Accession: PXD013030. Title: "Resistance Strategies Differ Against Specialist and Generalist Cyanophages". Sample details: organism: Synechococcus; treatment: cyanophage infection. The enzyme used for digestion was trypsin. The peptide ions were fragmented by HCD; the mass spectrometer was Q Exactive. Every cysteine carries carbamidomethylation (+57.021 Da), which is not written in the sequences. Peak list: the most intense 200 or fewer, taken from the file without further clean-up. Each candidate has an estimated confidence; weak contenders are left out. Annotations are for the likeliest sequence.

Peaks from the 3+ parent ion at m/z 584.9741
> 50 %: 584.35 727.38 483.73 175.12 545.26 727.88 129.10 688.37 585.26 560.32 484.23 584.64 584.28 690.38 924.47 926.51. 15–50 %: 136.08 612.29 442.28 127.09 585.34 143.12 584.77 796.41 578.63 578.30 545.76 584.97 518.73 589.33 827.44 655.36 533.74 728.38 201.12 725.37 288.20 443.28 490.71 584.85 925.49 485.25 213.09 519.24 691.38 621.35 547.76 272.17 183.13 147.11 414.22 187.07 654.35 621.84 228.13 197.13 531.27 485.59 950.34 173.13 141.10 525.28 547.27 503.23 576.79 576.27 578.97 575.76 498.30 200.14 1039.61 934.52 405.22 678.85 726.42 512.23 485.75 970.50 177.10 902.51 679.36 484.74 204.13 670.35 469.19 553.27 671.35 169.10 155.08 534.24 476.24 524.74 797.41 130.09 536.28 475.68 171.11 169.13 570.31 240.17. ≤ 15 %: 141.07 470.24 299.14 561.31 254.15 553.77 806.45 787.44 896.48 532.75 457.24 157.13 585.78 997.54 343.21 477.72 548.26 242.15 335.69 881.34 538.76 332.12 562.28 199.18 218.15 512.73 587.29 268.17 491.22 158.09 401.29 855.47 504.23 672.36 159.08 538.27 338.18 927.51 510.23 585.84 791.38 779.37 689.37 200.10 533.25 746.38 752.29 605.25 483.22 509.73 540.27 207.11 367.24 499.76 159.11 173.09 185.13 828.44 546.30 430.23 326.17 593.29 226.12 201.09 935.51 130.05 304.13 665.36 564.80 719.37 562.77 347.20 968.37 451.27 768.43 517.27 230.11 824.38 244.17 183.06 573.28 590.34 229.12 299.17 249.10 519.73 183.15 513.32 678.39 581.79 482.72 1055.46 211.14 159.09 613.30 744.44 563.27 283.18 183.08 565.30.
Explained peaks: 136.08 is imm Y; 158.09 is y1-NH3; 159.08 is a2; 175.12 is y1; 187.07 is b2; 338.18 is y2; 451.27 is y3; 485.25 is y12^3; 485.59 is y12^3+i; 512.23 is b5; 536.28 is y8^2; 538.27 is b10^2; 564.80 is y9^2; 565.30 is y9^2+i; 584.97 is precursor^3; 593.29 is b11-H2O^2; 621.35 is y10^2; 670.35 is y11-NH3^2; 678.39 is y5; 678.85 is y11^2; 679.36 is y11^2+i; 727.38 is y12^2; 727.88 is y12^2+i; 728.38 is y12^2+2i; 806.45 is y6; 934.52 is y7
Likeliest peptide: ADLPDLGHQQQVIYR
Assignment confidence: high, 90%
Could also be: n/a
Error: +2.8 ppm
Cleavages seen: 12 of 14
Measured neutral mass: 1751.900 Da
Residues whose order the peaks leave open: A1-D2, Q11-V12